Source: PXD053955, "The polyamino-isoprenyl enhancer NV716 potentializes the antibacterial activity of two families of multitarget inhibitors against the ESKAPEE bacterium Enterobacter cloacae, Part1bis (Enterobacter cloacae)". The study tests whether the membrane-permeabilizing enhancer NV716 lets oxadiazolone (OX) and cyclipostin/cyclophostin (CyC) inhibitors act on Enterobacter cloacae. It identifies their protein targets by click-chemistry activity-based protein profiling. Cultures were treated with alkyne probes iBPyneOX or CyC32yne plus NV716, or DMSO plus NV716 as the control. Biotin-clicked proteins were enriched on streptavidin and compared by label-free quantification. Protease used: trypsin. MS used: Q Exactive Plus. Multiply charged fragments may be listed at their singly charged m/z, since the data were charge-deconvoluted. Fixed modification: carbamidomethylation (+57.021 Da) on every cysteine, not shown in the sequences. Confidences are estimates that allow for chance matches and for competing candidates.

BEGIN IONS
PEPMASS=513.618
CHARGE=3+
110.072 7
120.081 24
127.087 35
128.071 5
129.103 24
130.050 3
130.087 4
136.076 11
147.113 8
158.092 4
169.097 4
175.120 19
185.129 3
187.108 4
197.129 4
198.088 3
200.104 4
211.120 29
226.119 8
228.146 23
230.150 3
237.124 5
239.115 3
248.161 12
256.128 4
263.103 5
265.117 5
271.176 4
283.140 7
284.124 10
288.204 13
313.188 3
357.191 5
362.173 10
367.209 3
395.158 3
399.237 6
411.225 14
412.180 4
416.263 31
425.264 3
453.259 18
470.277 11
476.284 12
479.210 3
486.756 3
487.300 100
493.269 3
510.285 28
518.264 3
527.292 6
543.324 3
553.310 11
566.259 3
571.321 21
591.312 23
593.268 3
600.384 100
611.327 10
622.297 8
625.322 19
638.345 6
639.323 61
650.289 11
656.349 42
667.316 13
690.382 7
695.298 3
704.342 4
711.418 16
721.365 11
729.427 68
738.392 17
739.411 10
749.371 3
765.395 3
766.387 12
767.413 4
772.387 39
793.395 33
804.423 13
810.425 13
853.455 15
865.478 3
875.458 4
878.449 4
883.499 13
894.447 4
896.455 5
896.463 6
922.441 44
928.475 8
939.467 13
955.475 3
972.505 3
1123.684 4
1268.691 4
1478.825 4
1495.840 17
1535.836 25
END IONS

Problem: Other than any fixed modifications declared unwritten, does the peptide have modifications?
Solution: Yes, record carbamylation on K7.

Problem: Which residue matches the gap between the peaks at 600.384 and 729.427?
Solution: Measured gap 129.043 versus residue mass 129.043: a match to glutamate (E).

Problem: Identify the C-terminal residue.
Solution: R, arginine.

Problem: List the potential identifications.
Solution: ARPQGEK[Carbamyl]ELAQLR, fairly high

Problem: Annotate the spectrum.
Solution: y1-NH3 (158.092), y1 (175.120), internal LA (185.129), internal AQ (200.104), b2-NH3 (211.120), internal PQ (226.119), b2 (228.146), y2-NH3 (271.176), internal PQG (283.140), y2 (288.204), internal LAQ (313.188), y3-NH3 (399.237), y3 (416.263), a4 (425.264), b4 (453.259), y4-NH3 (470.277), y4 (487.300), b5 (510.285), b9-NH3²⁺ (518.264), y5 (600.384), a6 (611.327), b6-NH3 (622.297), b6 (639.323), y6-H2O (711.418), y6 (729.427), b7-NH3 (793.395), b7 (810.425), y7-NH3 (883.499), b8-NH3 (922.441), b8 (939.467)

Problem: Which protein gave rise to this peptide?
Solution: oligopeptidase A (prlC, A0AA42R2B4), residues 305 to 317; number of other genes with the same peptide: 8.